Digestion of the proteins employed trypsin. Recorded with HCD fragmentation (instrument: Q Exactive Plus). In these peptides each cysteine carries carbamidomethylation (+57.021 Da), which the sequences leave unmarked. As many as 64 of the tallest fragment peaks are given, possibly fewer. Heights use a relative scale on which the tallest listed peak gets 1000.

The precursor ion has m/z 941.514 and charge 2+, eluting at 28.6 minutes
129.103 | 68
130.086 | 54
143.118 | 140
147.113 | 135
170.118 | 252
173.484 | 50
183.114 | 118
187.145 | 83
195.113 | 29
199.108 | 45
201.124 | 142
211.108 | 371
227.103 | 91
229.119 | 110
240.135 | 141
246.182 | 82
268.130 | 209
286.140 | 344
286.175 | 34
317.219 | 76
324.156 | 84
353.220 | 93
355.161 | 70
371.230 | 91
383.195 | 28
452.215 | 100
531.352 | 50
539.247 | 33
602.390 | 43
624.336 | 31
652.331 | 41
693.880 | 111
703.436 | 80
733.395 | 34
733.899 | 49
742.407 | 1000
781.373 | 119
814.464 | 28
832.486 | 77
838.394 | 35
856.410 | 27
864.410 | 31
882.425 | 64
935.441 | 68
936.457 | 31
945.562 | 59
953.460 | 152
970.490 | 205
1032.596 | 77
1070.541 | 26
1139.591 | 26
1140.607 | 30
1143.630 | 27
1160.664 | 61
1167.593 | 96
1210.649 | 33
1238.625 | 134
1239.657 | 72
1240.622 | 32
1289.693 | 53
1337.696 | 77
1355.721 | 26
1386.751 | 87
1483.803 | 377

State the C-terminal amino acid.
K, lysine.

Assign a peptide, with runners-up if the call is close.
  EVGIPPEQSLETAK(hib)AVK (fairly high)

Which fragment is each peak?
147.113,y1
246.182,y2
317.219,y3
531.352,y4
602.390,y5
703.436,y6
832.486,y7
945.562,y8
1032.596,y9
1160.664,y10
1289.693,y11
1386.751,y12
693.880,y12 2+
1483.803,y13
742.407,y13 2+
229.119,b2
286.140,b3
129.103,y1-H2O
130.086,y1-NH3
814.464,y7-H2O
1143.630,y10-NH3
733.395,y13-H2O 2+
733.899,y13-NH3 2+
211.108,b2-H2O
268.130,b3-H2O
201.124,a2
195.113,internal-PP
199.108,internal-PE-CO
227.103,internal-PE
286.175,internal-AK(hib)
324.156,internal-PPE
355.161,internal-PEQ
452.215,internal-PPEQ
539.247,internal-PPEQS
652.331,internal-PPEQSL

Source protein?
Actin-related protein 3 (Actr3, Q99JY9), residues 212 to 228.

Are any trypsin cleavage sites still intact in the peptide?
Count: 0.

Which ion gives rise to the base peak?
The annotation at m/z 742.407 is y13 2+, which stands for the last 13 residues (PPEQSLETAKAVK), charge 2+.

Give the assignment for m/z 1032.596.
The annotation at m/z 1032.596 is y9, which stands for the last 9 residues (SLETAKAVK), charge 1+.